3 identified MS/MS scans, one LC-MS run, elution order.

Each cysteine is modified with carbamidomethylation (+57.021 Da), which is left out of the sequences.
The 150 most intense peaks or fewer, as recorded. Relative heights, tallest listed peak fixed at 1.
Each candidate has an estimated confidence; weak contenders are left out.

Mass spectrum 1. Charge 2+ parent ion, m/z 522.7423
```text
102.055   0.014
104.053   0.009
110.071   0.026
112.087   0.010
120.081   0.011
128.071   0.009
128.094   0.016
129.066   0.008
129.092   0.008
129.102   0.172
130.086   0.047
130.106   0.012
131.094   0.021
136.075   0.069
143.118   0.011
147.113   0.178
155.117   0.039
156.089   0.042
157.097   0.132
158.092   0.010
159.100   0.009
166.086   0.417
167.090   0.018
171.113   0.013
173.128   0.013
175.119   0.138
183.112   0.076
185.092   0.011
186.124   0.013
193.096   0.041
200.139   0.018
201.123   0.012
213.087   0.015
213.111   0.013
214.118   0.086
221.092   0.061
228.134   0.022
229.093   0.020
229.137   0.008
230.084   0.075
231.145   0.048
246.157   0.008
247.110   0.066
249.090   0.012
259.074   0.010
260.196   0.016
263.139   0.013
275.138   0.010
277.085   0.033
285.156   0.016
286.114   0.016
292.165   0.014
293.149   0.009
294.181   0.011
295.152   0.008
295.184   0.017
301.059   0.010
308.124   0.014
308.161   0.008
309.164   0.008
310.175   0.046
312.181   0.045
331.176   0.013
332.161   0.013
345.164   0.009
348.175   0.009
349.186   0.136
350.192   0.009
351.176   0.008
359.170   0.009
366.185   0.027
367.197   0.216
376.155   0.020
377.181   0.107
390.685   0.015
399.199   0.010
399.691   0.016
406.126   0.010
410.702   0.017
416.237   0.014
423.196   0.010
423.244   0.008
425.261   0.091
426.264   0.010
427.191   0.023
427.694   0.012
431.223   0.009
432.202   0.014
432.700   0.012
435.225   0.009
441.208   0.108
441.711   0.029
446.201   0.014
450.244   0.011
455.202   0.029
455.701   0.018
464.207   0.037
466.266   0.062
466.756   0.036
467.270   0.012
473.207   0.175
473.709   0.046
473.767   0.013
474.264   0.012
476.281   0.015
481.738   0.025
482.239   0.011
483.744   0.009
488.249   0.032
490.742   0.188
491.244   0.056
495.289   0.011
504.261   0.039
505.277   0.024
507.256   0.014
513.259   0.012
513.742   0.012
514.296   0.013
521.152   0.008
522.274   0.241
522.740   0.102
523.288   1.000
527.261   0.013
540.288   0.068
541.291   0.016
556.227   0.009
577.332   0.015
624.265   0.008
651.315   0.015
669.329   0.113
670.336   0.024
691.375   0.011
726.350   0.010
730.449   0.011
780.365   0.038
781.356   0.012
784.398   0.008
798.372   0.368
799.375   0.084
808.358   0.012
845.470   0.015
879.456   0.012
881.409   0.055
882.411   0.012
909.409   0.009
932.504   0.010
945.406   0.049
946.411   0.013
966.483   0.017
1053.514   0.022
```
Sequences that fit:
- VM(+15.99)EEDLHR	99%
Mods: oxidation on M2 | Mass error: -0.5 ppm | Explained intensity: 36% | Neutral mass: 1043.470 Da | Residues whose order the peaks leave open: none
Peak assignments: 798.372 is y6, 522.274 is y4-H2O, 490.742 is parent-CH4SO^2, 473.207 is y7^2, 175.119 is y1, 669.329 is y5, 441.208 is y7-CH4SO^2, 522.740 is parent^2, 425.261 is y3, 799.375 is y6 13C, 183.112 is b2-CH4SO, 540.288 is y4, 247.110 is b2, 491.244 is parent-CH4SO^2 13C, 881.409 is y7-CH4SO, 945.406 is y7, 473.709 is y7^2 13C, 312.181 is y2, 780.365 is y6-H2O, 464.207 is y7-H2O^2, 441.711 is y7-CH4SO^2 13C, 110.071 is immonium H, 670.336 is y5 13C, 376.155 is b3, 399.691 is y6^2, 541.291 is y4 13C, 390.685 is y6-H2O^2, 651.315 is y5-H2O, 102.055 is immonium E, 946.411 is y7 13C, 882.411 is y7-CH4SO 13C, 158.092 is y1-NH3, 406.126 is int(M(+15.99)EE), 426.264 is y3 13C, 112.087 is immonium R-NH3, 104.053 is immonium M, 556.227 is b5-CH4SO, 295.152 is y2-NH3, 521.152 is int(M(+15.99)EED)

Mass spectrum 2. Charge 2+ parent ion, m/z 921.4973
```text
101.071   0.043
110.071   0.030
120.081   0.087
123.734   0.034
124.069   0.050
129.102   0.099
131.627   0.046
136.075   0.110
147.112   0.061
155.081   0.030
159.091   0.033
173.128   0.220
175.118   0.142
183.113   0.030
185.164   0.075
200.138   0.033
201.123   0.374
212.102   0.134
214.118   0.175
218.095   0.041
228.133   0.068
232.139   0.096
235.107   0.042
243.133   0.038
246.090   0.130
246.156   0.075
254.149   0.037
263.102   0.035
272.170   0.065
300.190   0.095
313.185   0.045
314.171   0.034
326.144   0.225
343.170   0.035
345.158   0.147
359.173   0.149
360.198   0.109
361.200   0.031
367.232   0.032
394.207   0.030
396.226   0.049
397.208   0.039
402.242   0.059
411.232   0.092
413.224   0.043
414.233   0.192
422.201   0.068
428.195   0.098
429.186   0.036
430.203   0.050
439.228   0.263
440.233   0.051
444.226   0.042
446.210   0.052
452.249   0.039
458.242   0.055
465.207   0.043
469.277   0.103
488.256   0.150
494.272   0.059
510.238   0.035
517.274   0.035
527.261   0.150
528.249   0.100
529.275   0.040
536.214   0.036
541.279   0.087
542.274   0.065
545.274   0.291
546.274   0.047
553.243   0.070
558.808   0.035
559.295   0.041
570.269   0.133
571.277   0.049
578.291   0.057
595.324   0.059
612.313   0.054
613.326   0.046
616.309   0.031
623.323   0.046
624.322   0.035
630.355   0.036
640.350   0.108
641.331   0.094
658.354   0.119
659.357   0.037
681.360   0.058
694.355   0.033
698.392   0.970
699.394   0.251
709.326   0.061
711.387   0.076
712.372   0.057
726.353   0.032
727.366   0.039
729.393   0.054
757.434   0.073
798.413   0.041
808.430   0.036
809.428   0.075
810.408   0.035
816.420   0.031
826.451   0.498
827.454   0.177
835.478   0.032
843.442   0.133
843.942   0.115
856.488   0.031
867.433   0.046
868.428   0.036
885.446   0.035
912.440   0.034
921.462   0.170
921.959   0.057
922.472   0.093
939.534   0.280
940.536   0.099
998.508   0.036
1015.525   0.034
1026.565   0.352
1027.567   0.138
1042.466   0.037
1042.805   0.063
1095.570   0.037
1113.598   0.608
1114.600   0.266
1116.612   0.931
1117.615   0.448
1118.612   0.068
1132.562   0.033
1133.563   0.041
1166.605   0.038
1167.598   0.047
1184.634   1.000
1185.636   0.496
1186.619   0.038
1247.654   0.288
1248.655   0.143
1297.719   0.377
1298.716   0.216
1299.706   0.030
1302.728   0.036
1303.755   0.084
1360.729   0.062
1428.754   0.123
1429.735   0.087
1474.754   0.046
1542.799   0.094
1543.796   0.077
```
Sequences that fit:
- TVVNMIASSIQPIQNAR	99%
Mods: none | Mass error: -1.6 ppm | Explained intensity: 58% | Organism: Marchantia polymorpha | Neutral mass: 1840.980 Da | Residues whose order the peaks leave open: T1-V2, P12-I13
Peak assignments: 1184.634 is y11, 698.392 is y6, 1113.598 is y10, 826.451 is y7, 1185.636 is y11 13C, 1297.719 is y12, 201.123 is b2, 1026.565 is y9, 545.274 is b5, 939.534 is y8, 1114.600 is y10 13C, 699.394 is y6 13C, 173.128 is a2, 1298.716 is y12 13C, 414.233 is b4, 827.454 is y7 13C, 214.118 is int(VN), 527.261 is b5-H2O, 488.256 is y4, 359.173 is int(NMI), 345.158 is int(VNM), 175.118 is y1, 1027.567 is y9 13C, 246.090 is int(NM), 1428.754 is y13, 658.354 is b6, 360.198 is y3, 640.350 is b6-H2O, 528.249 is b5-NH3, 940.536 is y8 13C, 300.190 is b3, 641.331 is b6-NH3, 1542.799 is y14, 1543.796 is y14 13C, 711.387 is b7-H2O, 246.156 is y2, 809.428 is y7-NH3, 681.360 is y6-NH3, 712.372 is b7-NH3, 458.242 is int(VNMI), 729.393 is b7, 396.226 is b4-H2O, 546.274 is b5 13C, 1167.598 is y11-NH3, 313.185 is int(VVN), 101.071 is immonium Q, 444.226 is int(VVNM), 798.413 is b8-H2O, 218.095 is int(NM-CO), 397.208 is b4-NH3, 659.357 is b6 13C, 343.170 is y3-NH3, 885.446 is b9-H2O, 816.420 is b8, 361.200 is y3 13C, 183.113 is b2-H2O

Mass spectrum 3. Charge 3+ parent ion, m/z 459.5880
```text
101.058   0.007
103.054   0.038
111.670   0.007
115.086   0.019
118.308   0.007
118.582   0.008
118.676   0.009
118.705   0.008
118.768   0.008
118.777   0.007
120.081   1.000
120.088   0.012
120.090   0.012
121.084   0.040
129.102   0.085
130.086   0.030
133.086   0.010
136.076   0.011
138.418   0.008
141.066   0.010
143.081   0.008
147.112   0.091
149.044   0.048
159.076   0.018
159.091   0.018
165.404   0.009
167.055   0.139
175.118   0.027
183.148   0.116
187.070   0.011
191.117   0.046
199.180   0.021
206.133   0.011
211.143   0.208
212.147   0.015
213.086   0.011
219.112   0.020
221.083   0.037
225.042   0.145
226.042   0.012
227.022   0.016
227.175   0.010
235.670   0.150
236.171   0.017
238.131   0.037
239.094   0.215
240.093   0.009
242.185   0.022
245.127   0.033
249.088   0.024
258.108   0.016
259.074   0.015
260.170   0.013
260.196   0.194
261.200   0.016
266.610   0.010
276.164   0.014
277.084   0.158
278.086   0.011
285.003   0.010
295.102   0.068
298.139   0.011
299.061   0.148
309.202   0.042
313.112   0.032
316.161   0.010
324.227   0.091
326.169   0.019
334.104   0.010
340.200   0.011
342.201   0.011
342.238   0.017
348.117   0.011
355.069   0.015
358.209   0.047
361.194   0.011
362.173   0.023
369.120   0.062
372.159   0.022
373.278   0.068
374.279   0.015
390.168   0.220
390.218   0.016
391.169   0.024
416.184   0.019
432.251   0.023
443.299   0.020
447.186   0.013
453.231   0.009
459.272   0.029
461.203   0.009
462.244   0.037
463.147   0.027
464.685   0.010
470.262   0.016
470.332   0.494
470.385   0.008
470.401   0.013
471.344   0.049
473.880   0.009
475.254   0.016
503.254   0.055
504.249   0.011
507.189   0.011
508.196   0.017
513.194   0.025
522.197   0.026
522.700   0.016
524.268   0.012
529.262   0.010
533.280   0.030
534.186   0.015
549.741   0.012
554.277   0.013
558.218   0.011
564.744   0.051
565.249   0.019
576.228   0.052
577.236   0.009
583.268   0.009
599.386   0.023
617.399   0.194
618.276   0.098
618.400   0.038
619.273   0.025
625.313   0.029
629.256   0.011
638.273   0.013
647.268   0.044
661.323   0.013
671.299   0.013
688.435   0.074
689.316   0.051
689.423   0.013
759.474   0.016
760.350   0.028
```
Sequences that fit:
- M(+15.99)ELIDAAFPLLK	99%
Mods: oxidation on M1 | Mass error: +0.0 ppm | Explained intensity: 67% | Organism: Marchantia polymorpha | Neutral mass: 1375.742 Da | Residues whose order the peaks leave open: M1-E2
Peak assignments: 120.081 is immonium F, 470.332 is y4, 390.168 is b3, 211.143 is int(PL), 260.196 is y2, 617.399 is y5, 277.084 is b2, 235.670 is y4^2, 183.148 is int(PL-CO), 618.276 is b5, 324.227 is int(PLL), 147.112 is y1, 129.102 is y1-H2O, 688.435 is y6, 373.278 is y3, 503.254 is b4, 689.316 is b6, 358.209 is int(FPL), 191.117 is int(AF-CO), 309.202 is y5^2, 121.084 is immonium F 13C, 618.400 is y5 13C, 245.127 is int(FP), 130.086 is y1-NH3, 625.313 is b6-CH4SO, 760.350 is b7, 619.273 is b5 13C, 249.088 is a2, 391.169 is b3 13C, 362.173 is a3, 242.185 is y2-H2O, 372.159 is b3-H2O, 199.180 is int(LI-CO), 219.112 is int(AF), 115.086 is int(AA-CO), 326.169 is b3-CH4SO, 159.076 is int(DA-CO), 236.171 is y4^2 13C, 258.108 is int(DAA), 475.254 is a4, 261.200 is y2 13C, 759.474 is y7, 212.147 is int(PL) 13C, 259.074 is b2-H2O, 374.279 is y3 13C, 671.299 is b6-H2O, 554.277 is b5-CH4SO, 661.323 is a6, 187.070 is int(DA), 213.086 is b2-CH4SO, 342.201 is int(LID), 278.086 is b2 13C, 316.161 is int(AFP), 227.175 is int(LI), 143.081 is int(AA)

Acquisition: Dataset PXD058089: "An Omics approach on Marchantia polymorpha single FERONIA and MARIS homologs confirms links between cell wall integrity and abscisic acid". Origin (species): Marchantia polymorpha. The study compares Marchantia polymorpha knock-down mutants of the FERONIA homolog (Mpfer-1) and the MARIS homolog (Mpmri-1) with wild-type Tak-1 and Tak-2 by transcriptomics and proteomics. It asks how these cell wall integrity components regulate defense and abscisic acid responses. Experimental condition: run type: fraction series; material: thallus with rhizoids; pooled conditions: Tak-1, Tak-2, Mpfer-1, Mpmri-1; extract: strong cation exchange fractionation; fraction: SCX fraction 7. The digest was prepared with trypsin. Measured on Q Exactive Plus (HCD).